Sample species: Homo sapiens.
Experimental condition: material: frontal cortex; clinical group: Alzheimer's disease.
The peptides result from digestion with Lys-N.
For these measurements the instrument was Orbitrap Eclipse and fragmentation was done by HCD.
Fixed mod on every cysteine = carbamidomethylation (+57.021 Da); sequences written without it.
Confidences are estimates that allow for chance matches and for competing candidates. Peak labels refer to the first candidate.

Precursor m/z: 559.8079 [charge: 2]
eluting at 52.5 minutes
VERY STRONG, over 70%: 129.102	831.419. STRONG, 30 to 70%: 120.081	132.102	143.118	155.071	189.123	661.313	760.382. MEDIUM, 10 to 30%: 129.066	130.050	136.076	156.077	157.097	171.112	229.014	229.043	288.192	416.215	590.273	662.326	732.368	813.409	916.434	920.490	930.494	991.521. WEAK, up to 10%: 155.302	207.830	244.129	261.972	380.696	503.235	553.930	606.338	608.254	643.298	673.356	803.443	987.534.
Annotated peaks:
  132.102 y1 +L
  189.123 y2 +G
  288.192 y3 +V
  244.129 b2 +KD
  590.273 b6
  661.313 b7 +A
  760.382 b8 +V
  380.696 b8++
  831.419 b9 +A
  416.215 b9++
  930.494 b10 +V
  171.112 y2-H2O
  643.298 b7-H2O
  813.409 b9-H2O
  129.102 int VG-CO
  157.097 int VG
Best match: KDTSASAVAVGL (confidence 99%)
Chemical formula: C47H83N13O18
Intensity explained: 60%
Cleavages seen: 7 of 11
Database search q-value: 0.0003
Source protein: Trifunctional enzyme subunit alpha, mitochondrial (HADHA, P40939)
Position in protein: 519-530
Protein's organism: Homo sapiens
Measured neutral mass: 1117.601 Da